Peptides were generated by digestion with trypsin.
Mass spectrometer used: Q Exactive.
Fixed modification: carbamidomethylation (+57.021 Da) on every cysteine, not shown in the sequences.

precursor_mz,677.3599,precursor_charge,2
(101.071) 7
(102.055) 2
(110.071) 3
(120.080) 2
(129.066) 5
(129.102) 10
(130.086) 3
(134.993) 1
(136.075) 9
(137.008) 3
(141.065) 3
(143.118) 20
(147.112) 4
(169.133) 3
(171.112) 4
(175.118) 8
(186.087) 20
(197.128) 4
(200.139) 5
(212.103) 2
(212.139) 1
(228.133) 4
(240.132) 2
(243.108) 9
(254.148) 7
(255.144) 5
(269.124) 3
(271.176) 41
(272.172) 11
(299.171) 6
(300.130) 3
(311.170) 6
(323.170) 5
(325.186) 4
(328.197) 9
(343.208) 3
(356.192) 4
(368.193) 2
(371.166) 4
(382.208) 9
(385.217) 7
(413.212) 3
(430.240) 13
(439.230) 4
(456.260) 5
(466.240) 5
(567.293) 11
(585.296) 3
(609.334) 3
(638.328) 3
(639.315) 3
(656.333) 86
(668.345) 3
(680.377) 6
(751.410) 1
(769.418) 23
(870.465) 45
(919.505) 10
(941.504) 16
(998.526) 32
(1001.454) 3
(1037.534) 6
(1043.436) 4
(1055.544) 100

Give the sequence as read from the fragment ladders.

Charge 2+ and m/z 677.3599 put the neutral mass of the precursor at 1352.705 Da.

y ladder, read from the C-terminal end, beginning with water plus a proton (19.018):
y1 175.118: +156.100 = R
y2 272.172: +97.054 = P
y3 343.208: +71.036 = A
y4 430.240: +87.032 = S
y6 656.333: +226.093 = possibly E + P (order not shown)
y7 769.418: +113.085 = L/I
y8 870.465: +101.047 = T
y9 941.504: +71.039 = A
y10 998.526: +57.022 = G
y11 1055.544: +57.018 = G
From the final y ion to the full peptide (MH+): 298.17 = a gap (residues unknown)

b ladder from the N-terminus, baseline proton = 1.007:
b? 129.066: +128.059 = possibly Q, or A + G (order not shown)
b? 186.087: +57.021 = G
b? 299.171: +113.084 = L/I
b? 356.192: +57.021 = G
b? 413.212: +57.020 = G
b? 585.296: +172.084 = possibly A + T (order not shown)

Reading, N- to C-terminus: [128.059 Da]GLGGATL[226.093 Da]SAPR (unresolved stretches are given as masses). Mass does not tell L from I, so L stands for either.

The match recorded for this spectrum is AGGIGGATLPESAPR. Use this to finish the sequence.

- AG: calculated 128.059, observed 128.059
- PE: calculated 226.095, observed 226.093
Whole peptide: calculated 1352.705 Da, measured 1352.705.

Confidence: 99%
Fragment ions: 101.071 a2; 102.055 imm. E; 129.066 b2; 143.118 int(GI-CO); 171.112 int(GI); 175.118 y1; 186.087 b3; 228.133 int(GGI); 255.144 y2-NH3; 271.176 a4; 272.172 y2; 299.171 b4; 328.197 a5; 343.208 y3; 356.192 b5; 385.217 y7^2+; 413.212 b6; 430.240 y4; 466.240 b7-H2O; 567.293 b8-H2O; 585.296 b8; 638.328 y6-H2O; 656.333 y6; 680.377 b9-H2O; 751.410 y7-H2O; 769.418 y7; 870.465 y8; 941.504 y9; 998.526 y10; 1037.534 y11-H2O; 1055.544 y11